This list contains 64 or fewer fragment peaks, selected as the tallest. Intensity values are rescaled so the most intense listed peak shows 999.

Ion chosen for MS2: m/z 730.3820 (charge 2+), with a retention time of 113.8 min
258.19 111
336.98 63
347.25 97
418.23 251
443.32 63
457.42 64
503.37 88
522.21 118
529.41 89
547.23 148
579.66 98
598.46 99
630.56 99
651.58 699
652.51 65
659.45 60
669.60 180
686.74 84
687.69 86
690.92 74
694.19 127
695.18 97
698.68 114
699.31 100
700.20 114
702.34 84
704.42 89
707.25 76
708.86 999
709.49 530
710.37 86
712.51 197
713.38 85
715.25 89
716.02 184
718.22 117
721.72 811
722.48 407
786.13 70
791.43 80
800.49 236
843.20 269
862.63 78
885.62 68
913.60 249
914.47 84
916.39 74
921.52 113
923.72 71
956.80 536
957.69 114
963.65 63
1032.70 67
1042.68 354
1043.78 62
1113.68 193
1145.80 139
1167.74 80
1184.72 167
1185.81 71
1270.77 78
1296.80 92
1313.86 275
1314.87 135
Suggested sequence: (carb)-DRIGLAMIEAAEK
Estimated confidence: 75%
Could also be: anything else (25%)
Measured neutral mass: 1458.749 Da
Marked peaks: {"258.19": "y2-H2O", "347.25": "y3", "418.23": "y4", "529.41": "y5-H2O", "547.23": "y5", "598.46": "b5", "651.58": "y12²⁺", "669.60": "b6", "721.72": "precursor-H2O²⁺", "791.43": "y7", "800.49": "b7", "862.63": "y8", "885.62": "a8", "913.60": "b8", "914.47": "b8 iso1", "1032.70": "y10", "1042.68": "b9", "1043.78": "b9 iso1", "1113.68": "b10", "1145.80": "y11", "1167.74": "b11-NH3", "1184.72": "b11", "1185.81": "b11 iso1", "1296.80": "b12-NH3", "1313.86": "b12", "1314.87": "b12 iso1"}

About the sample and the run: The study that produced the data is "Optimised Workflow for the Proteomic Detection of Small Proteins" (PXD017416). The sample originates from Bacillus subtilis subsp. subtilis str. 168. Sample details: strain: 168 trp+; material: cells; extract: Lys-C digest; method: LTQ Orbitrap Elite, CID. The technique used to fragment the peptides was CID. Fragment tolerance: 0.5 m/z.